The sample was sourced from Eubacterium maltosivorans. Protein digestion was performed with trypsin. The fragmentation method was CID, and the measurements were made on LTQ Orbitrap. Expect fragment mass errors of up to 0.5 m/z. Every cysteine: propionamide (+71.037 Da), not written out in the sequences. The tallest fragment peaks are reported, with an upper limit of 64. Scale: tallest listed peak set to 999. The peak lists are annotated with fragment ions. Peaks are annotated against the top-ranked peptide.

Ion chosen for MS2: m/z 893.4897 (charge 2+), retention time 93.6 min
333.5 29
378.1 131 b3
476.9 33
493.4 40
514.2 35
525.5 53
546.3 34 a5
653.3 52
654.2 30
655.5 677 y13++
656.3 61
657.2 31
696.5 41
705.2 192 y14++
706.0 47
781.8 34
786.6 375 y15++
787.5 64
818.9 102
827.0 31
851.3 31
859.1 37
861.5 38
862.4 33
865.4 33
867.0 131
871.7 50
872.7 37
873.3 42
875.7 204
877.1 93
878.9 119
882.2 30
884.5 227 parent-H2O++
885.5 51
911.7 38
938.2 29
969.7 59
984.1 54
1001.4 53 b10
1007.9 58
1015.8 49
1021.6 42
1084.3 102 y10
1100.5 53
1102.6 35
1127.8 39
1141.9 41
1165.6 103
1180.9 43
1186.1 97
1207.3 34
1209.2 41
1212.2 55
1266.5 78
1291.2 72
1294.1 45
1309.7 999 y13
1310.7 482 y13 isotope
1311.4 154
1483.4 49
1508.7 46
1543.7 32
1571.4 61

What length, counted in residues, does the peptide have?
Residue count: 17.

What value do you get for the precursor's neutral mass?
Neutral mass = 2 × (m/z − 1.00728) = 1784.965 Da.

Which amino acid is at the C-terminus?
Lysine (K).

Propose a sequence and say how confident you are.
TIYVPAGDIAKELGNPK (high)

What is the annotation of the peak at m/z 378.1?
m/z 378.1 is b3: the first 3 residues (TIY), charge 1+.

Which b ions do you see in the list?
b3 and b10.

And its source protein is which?
2-oxoacid:ferredoxin oxidoreductase subunit gamma (CPZ25_019430, A0A4P9CCN2), residues 111 to 127.